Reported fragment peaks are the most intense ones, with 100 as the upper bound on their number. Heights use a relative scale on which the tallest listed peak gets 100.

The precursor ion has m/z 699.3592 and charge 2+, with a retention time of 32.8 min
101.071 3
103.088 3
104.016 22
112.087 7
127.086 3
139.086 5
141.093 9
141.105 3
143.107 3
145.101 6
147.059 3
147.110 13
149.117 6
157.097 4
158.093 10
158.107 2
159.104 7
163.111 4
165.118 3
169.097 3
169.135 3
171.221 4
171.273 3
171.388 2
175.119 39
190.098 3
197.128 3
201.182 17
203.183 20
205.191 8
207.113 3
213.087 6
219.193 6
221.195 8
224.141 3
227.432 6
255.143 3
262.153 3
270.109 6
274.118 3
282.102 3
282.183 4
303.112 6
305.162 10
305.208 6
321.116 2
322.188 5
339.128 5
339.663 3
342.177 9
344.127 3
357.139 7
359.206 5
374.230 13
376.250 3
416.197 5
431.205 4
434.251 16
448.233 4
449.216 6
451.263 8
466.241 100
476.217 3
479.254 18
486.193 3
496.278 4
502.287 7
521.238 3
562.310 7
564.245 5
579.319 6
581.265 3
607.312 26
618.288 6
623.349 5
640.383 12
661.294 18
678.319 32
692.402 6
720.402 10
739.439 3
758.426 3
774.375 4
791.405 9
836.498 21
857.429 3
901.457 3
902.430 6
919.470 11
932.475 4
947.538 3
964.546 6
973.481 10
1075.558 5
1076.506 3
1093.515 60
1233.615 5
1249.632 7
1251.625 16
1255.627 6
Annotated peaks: 101.07 imm(Q), 112.09 imm(R-NH3), 158.09 y1-NH3, 175.12 y1, 213.09 internal PD, 270.11 internal PDG, 305.16 y2-NH3, 322.19 y2, 339.66 y6^2+, 357.14 internal PDGS, 448.23 y4-H2O, 449.22 y4-NH3, 451.26 a1, 466.24 y4, 479.25 b1, 564.25 y5-NH3, 579.32 a2, 581.27 y5, 607.31 b2, 661.29 y6-NH3, 678.32 y6, 692.40 a3, 720.40 b3, 774.38 y7-NH3, 791.41 y7, 901.46 y8-H2O, 902.43 y8-NH3, 919.47 y8, 932.48 b5
Sequence: [+304.2054]-C[+71.0371]QLPDGSFR (90%)
Elemental formula: C53[13C]7H96N17[15N]O18S; Calculated mass: 1396.7076 Da; Explained intensity: 44%; Backbone bonds with an ion: 7 of 8; Order taken from the database: G6-S7

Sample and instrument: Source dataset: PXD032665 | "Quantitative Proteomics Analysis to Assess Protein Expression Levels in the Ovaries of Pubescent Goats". The biological source of the sample is Capra hircus. Conditions of this sample: strain: Anhui white goat; material: ovary; itraq mix: prepubertal and pubertal ovaries. Protease: trypsin. Instrument for these spectra: Q Exactive HF.